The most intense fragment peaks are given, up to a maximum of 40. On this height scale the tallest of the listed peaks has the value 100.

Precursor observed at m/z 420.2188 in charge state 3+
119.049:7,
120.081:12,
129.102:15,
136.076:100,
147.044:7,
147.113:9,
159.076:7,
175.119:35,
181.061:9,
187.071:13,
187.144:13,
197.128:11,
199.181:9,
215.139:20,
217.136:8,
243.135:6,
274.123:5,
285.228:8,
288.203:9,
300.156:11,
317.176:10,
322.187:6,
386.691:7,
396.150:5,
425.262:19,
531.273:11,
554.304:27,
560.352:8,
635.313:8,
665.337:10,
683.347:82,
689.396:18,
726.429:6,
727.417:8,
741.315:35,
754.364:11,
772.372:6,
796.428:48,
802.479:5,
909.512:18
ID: YGELIEEHIR
Confidence in the match: 0.99
Could also be: n/a
Molecular formula: C56H87N15O18; Share of listed intensity explained: 62%; Bonds covered: 7 of 9; From protein: UMP-CMP kinase (g.39679, A0A1B6EIT6)
Annotated peaks: 136.076 = immonium Y | 159.076 = internal-GE-CO | 175.119 = y1 | 187.071 = internal-GE | 215.139 = internal-EL-CO | 243.135 = internal-EL | 288.203 = y2 | 300.156 = internal-GEL | 396.150 = internal-EEH | 425.262 = y3 | 554.304 = y4 | 665.337 = y5-H2O | 683.347 = y5 | 796.428 = y6 | 909.512 = y7

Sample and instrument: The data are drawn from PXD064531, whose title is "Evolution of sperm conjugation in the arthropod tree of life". Sample details: organism: Cuerna striata; material: spermatostyles (pooled from several males); extract: SDS-PAGE gel slice, in-gel tryptic digest; fraction: gel slice 4. The protein sample was treated with trypsin for digestion. Instrument used: Orbitrap Fusion Lumos.